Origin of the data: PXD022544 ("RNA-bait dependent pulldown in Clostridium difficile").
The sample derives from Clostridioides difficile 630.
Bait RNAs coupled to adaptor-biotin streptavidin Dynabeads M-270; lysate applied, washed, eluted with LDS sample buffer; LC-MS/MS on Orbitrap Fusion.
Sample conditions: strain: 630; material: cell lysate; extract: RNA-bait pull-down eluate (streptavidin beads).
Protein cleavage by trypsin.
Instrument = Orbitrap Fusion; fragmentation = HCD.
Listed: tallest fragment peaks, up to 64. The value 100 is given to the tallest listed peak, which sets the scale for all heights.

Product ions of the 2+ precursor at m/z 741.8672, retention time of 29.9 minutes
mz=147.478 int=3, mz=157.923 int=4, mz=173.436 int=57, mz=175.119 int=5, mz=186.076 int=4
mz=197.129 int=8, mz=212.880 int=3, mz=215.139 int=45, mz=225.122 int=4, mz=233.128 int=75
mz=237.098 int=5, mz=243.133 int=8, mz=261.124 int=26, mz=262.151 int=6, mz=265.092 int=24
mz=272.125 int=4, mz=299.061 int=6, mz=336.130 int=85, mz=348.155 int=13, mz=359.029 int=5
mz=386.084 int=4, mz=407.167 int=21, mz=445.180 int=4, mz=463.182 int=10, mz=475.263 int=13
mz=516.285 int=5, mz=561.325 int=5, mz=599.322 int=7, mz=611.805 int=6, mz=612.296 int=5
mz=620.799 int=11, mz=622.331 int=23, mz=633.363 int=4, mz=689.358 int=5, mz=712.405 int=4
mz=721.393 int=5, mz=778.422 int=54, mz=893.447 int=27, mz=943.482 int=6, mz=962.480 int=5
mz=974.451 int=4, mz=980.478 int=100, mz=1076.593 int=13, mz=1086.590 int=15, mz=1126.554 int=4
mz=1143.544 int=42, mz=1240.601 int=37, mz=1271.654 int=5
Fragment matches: 980.478 = y9, 233.128 = int(PY-CO), 778.422 = y7, 215.139 = a2, 1143.544 = y10, 1240.601 = y11, 893.447 = y8, 261.124 = int(PY), 622.331 = y5, 475.263 = y4, 348.155 = int(PYS), 620.799 = y11 2+, 463.182 = int(PYSD), 243.133 = b2, 262.151 = y2, 612.296 = y11-NH3 2+, 175.119 = y1, 962.480 = y9-H2O, 721.393 = y6, 272.125 = int(DGV), 225.122 = b2-H2O
Best hit: EIPYSDGVFNVSR
Posterior probability: 99%
Alternative assignments: n/a
Mods: none; Formula: C66H99N17O22; Precursor mass error: +3.2 ppm; Explained intensity: 62%; Cleavages seen: 10 of 12; Protein: Homoserine kinase (thrB, Q185Q8)